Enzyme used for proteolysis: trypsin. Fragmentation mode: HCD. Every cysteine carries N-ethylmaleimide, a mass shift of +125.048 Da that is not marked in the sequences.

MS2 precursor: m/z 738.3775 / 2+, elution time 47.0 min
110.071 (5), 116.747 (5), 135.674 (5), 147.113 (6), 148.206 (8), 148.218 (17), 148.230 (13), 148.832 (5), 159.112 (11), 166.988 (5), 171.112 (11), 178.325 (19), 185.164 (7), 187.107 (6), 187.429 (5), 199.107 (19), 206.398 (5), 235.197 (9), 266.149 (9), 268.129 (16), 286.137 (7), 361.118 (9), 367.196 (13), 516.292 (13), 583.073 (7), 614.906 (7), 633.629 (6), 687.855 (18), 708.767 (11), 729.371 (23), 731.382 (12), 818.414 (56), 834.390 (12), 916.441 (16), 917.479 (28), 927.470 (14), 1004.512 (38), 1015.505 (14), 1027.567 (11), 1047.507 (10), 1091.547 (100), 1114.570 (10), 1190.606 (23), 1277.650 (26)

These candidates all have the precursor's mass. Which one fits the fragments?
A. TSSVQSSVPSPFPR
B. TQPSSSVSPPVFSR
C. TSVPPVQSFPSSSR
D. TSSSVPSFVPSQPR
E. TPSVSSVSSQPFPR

Answer E: TPSVSSVSSQPFPR. Matched b and y ion counts: 2 for A, 1 for B, 2 for C, 2 for D and 11 for E.

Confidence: 99%
Peak annotations:
y4: 516.292
y6: 731.382
y7: 818.414
y8: 917.479
y9: 1004.512
y10: 1091.547
y11: 1190.606
y12: 1277.650
y13 2+: 687.855
b2: 199.107
b3: 286.137
b3-H2O: 268.129
b4-H2O: 367.196
a2: 171.112
p-H2O 2+: 729.371
internal-SV-CO: 159.112
internal-SV: 187.107